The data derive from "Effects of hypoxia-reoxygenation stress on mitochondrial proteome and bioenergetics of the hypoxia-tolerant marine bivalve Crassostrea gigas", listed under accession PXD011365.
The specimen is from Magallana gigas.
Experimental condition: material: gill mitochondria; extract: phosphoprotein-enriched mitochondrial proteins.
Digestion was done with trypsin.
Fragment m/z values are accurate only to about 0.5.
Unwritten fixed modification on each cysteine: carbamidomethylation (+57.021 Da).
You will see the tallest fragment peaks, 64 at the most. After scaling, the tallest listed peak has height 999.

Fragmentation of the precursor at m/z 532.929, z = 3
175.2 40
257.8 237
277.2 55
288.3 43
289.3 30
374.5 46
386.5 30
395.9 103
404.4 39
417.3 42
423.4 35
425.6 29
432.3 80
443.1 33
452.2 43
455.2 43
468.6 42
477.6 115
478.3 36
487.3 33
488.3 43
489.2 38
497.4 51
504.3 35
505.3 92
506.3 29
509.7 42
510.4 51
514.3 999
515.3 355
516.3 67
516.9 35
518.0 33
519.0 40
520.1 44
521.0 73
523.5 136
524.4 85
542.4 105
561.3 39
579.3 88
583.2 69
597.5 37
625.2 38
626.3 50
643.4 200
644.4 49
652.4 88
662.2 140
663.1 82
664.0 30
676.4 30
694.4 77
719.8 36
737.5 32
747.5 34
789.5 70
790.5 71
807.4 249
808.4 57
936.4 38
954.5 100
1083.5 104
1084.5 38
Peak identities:
- 175.2: y1 +R
- 288.3: y2 +I
- 417.3: y3 +E
- 514.3: y4 +P
- 257.8: y4++
- 643.4: y5 +E
- 790.5: y6 +F
- 395.9: y6++
- 432.3: b4
- 579.3: b5 +F
- 694.4: b6 +D
- 807.4: b7 +L
- 954.5: b8 +F
- 477.6: b8++
- 1083.5: b9 +E
- 542.4: b9++
- 626.3: y5-NH3
- 561.3: b5-H2O
- 515.3: y4 isotope
- 644.4: y5 isotope
- 808.4: b7 isotope
- 1084.5: b9 isotope
Top candidate: GTLCFDLFEPEIR, almost certain
Elemental formula: C72H109N17O22S
Calculated monoisotopic mass: 1595.7654 Da
Share of listed intensity explained: 61%
Backbone bonds with an ion: 9 of 12
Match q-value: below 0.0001
Neutral mass: 1595.765 Da